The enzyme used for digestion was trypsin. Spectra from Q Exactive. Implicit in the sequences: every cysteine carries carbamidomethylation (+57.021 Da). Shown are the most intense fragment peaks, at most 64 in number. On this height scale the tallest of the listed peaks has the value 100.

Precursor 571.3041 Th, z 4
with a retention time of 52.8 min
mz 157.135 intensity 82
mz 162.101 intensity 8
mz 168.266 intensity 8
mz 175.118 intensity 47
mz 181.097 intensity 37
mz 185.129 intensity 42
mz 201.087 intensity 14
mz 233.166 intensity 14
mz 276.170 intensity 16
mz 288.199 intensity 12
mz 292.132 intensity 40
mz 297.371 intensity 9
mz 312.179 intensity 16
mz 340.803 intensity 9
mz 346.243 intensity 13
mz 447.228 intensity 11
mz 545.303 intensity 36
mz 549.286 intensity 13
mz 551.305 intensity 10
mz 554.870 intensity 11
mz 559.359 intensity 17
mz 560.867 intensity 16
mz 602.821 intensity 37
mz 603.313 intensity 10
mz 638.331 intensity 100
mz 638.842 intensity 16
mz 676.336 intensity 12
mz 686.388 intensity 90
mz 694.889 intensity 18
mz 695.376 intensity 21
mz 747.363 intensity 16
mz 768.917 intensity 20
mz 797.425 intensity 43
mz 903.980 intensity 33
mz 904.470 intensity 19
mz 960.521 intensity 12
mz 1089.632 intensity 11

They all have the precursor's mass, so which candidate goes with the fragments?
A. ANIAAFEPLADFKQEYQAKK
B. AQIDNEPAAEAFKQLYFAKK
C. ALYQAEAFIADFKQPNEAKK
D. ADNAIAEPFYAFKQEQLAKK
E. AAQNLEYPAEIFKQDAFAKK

C; ALYQAEAFIADFKQPNEAKK.

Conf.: 99%
What each peak is: 157.135 is a(2), 185.129 is b(2), 201.087 is int(AE), 276.170 is int(FK), 292.132 is int(YQ), 346.243 is y(3), 447.228 is int(FIAD), 545.303 is y(9)(2+), 602.821 is y(10)(2+), 638.331 is y(11)(2+), 676.336 is b(6), 686.388 is y(6), 694.889 is y(12)(2+), 747.363 is b(7), 797.425 is y(7)-17, 903.980 is y(16)(2+), 904.470 is b(16)(2+)